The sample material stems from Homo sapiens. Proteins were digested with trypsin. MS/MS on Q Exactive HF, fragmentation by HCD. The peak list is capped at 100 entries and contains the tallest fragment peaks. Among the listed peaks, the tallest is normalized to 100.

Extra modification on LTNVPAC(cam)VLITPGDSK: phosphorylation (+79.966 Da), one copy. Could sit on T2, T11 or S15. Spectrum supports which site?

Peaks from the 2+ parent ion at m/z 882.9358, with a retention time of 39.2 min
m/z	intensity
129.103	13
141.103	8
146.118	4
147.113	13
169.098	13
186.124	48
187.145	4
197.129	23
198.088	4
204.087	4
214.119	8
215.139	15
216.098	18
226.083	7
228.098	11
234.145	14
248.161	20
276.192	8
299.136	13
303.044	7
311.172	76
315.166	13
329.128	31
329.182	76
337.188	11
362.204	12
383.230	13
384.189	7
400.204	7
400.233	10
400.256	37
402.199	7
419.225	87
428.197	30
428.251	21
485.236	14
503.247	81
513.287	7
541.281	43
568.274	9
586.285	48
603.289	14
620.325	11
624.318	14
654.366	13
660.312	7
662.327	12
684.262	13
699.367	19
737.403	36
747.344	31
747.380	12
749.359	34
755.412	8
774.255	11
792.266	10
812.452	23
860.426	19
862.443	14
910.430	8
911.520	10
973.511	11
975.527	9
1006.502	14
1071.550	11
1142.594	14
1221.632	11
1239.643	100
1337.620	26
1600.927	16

The modified residue is T11: LTNVPAC(cam)VLIT(ph)PGDSK. The signal assigned to y2 at 234.145 and y5 at 503.247 is compatible with T11 and not with S15. The modification must be on T11, not on T2, to fit b3 at 329.182, b4 at 428.251 and y12 at 1337.620.

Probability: 99%
Marked peaks:
  129.103 y1-H2O
  141.103 PA-CO internal
  147.113 y1
  169.098 PA internal
  186.124 NV-CO internal
  187.145 a2
  197.129 b2-H2O
  198.088 TN-H2O internal
  214.119 NV internal
  215.139 b2
  216.098 TN internal
  234.145 y2
  311.172 b3-H2O
  315.166 TNV internal
  329.128 PAC(cam) internal
  329.182 b3
  400.256 a4
  428.197 VPAC(cam) internal
  428.251 b4
  485.236 y5-H2O
  503.247 y5
  541.281 PAC(cam)VL internal
  586.285 y6-H3PO4
  620.325 y12-H3PO4(2+)
  654.366 PAC(cam)VLI internal
  660.312 y12-H2O(2+)
  684.262 y6
  699.367 y7-H3PO4
  812.452 y8-H3PO4
  910.430 y8
  911.520 y9-H3PO4
  1071.550 y10-H3PO4
  1142.594 y11-H3PO4
  1239.643 y12-H3PO4
  1337.620 y12